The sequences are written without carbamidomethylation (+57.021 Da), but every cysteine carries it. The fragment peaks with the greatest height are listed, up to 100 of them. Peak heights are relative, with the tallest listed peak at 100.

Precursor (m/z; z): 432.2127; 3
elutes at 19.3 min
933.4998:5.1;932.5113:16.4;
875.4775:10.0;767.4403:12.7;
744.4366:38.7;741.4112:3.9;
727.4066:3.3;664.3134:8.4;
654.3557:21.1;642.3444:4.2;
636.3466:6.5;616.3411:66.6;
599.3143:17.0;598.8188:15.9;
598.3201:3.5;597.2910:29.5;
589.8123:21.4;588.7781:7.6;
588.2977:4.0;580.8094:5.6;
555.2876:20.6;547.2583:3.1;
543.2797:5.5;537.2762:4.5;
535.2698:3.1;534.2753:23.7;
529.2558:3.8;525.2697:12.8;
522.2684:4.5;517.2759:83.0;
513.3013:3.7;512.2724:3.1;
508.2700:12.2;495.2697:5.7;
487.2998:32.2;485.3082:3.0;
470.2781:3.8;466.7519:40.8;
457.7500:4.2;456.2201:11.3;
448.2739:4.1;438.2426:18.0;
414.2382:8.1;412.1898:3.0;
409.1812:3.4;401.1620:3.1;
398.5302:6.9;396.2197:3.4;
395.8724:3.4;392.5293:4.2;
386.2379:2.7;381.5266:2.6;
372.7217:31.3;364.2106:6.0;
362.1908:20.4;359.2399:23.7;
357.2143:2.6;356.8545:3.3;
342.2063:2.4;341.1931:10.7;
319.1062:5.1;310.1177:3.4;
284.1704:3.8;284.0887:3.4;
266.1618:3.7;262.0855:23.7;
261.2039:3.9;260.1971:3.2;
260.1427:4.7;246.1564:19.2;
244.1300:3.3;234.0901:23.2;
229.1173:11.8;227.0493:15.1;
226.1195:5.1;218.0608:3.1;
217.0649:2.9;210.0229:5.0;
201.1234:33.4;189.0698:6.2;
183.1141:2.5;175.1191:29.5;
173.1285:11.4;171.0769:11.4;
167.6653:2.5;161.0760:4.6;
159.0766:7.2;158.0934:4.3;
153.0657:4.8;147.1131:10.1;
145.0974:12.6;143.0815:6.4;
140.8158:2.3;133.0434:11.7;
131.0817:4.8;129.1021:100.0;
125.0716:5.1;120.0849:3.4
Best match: TCTGMKEQLAR
P(correct): 99%
Modified residues: only the fixed ones | Theoretical neutral mass: 1293.6169 Da | Precursor error: -0.5 ppm | Intensity explained: 49% | Bond coverage: 10 of 10 | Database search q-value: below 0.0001 | From protein: B30.2/SPRY domain-containing protein (si:ch211-14a17.10, A0A8P4GA14) | Location: 71-81 | Observed mass: 1293.616 Da | Residues whose order the peaks leave open: none
Matched peaks: 517.2759 (y9++) | 616.3411 (y5+) | 466.7519 (y8++) | 744.4366 (y6+) | 487.2998 (y4+) | 372.7217 (y6++) | 175.1191 (y1+) | 597.2910 (y10++) | 262.0855 (b2+) | 359.2399 (y3+) | 234.0901 (a2+) | 246.1564 (y2+) | 438.2426 (y7++) | 599.3143 (y5-NH3+) | 508.2700 (y9-H2O++) | 133.0434 (Imm-C(cam)) | 875.4775 (y7+) | 588.7781 (y10-NH3++) | 159.0766 (internal TG) | 398.5302 (y10+++) | 189.0698 (internal GM) | 364.2106 (y6-NH3++) | 319.1062 (internal CTG) | 131.0817 (internal TG-CO) | 260.1427 (internal MK) | 161.0760 (internal GM-CO) | 158.0934 (y1-NH3+) | 457.7500 (y8-H2O++) | 727.4066 (y6-NH3+)
Probably mixed in: VEGDKLVVDGHK, 3+, precursor 432.57. Ions: 147.1131 (y1+) | 229.1173 (b2+) | 284.1704 (y2+) | 341.1931 (y3+) | 456.2201 (y4+) | 555.2876 (y5+) | 642.3444 (b6+) | 654.3557 (y6+) | 741.4112 (b7+) | 767.4403 (y7+)

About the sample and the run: Sample species: Dicentrarchus labrax. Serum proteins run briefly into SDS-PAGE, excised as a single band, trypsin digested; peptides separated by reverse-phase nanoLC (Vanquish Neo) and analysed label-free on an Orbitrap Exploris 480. Sample details: material: blood serum. The peptides result from digestion with trypsin. The experiment used Orbitrap Exploris 480 as its mass spectrometer.